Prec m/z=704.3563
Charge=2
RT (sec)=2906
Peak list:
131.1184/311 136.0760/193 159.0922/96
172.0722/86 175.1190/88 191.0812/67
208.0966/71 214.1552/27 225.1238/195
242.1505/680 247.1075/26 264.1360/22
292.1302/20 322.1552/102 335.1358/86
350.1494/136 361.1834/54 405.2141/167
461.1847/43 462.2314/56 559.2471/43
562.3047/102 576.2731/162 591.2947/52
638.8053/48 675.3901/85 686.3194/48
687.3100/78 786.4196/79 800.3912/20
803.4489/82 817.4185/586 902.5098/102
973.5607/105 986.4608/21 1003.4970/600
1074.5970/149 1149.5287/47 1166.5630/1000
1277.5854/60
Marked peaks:
ion	m/z
y1	175.1190
y3	361.1834
y4	462.2314
y5	576.2731
y7	817.4185
y8	1003.4970
y9	1166.5630
b2	242.1505
b3	405.2141
b4	591.2947
y5-NH3	559.2471
y6-H2O	686.3194
y6-NH3	687.3100
y7-NH3	800.3912
y9-NH3	1149.5287
y10-NH3	1277.5854
y10-H2O++	638.8053
b2-NH3	225.1238
a2	214.1552
internal-QY-CO	264.1360
internal-QY	292.1302
internal-YW-CO	322.1552
internal-YW	350.1494
imm. Y	136.0760
imm. W	159.0922
Sequence: LQYWLQNTGER, 99%
Modifications: none
Matched intensity: 76%
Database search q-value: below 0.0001
From protein: ADP/GDP-polyphosphate phosphotransferase (BruAb1_0323, Q57F61)
Taxon: Brucella abortus
Probably mixed in: NGYTAVQLGVGMAK [z=2] - b2 172.0722, b3 335.1358, y6 562.3047, y7 675.3901, y8 803.4489, y9 902.5098, y11 1074.5970

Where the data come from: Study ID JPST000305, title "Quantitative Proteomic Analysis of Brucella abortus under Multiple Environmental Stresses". Species sampled: Brucella abortus. Digestion enzyme: trypsin. Acquired on Q Exactive.